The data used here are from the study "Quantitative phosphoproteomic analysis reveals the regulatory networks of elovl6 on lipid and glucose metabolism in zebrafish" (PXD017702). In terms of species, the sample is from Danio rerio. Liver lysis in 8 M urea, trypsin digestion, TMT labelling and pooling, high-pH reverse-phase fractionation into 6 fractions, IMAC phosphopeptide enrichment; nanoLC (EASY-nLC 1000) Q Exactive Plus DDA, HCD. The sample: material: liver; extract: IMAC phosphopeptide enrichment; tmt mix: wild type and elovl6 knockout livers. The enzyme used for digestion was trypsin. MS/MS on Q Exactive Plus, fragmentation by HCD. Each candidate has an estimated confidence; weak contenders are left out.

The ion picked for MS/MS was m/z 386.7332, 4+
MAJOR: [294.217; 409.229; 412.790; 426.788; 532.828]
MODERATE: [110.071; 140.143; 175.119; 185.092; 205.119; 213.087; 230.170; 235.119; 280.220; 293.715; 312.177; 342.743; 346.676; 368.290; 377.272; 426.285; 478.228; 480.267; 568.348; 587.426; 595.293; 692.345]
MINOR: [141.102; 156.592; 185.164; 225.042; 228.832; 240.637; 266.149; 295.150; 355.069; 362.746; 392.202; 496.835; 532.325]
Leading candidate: [TMT6plex]-K[TMT6plex]PPAPDAPHR
Confidence: very strong, 99%
Alternative assignments: -
Chemical formula: C64[13C]8H116N18[15N]2O17
Calculated monoisotopic mass: 1542.9036 Da
Precursor error: +0.0 ppm
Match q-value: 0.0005
Taxon: Danio rerio
Peaks accounted for: imm(H) at 110.071, y2++ at 156.592, y1 at 175.119, internal PD-CO at 185.092, y3++ at 205.119, internal PD at 213.087, whole tag at 230.170, internal PH at 235.119, y4++ at 240.637, internal PPA at 266.149, b1++ at 294.217, y2-NH3 at 295.150, y2 at 312.177, b2++ at 342.743, y6++ at 346.676, y3-NH3 at 392.202, y3 at 409.229, b4++ at 426.788, internal PPAPD at 478.228, y4 at 480.267, b6++ at 532.828, b7++ at 568.348, b1 at 587.426, y5 at 595.293, y6 at 692.345